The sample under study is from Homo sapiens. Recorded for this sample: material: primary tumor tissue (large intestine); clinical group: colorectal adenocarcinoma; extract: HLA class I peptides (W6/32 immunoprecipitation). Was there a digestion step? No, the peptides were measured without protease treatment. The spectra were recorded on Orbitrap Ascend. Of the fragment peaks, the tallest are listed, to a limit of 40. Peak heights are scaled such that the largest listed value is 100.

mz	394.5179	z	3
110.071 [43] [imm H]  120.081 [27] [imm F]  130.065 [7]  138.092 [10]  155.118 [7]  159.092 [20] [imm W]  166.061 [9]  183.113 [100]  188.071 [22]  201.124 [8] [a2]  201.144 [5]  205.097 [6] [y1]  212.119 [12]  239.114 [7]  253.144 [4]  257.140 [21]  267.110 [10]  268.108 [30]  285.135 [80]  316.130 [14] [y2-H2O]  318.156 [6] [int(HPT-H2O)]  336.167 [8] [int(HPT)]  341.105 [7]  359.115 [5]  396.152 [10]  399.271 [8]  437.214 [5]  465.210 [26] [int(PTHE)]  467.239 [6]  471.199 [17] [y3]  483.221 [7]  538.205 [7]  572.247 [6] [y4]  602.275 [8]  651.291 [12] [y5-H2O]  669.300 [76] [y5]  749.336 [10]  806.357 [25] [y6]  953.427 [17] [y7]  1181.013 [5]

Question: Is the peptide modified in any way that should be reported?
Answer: None.

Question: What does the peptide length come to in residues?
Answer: 9 residues in total.

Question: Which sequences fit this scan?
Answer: EVFHPTHEW
Assignment confidence: 99%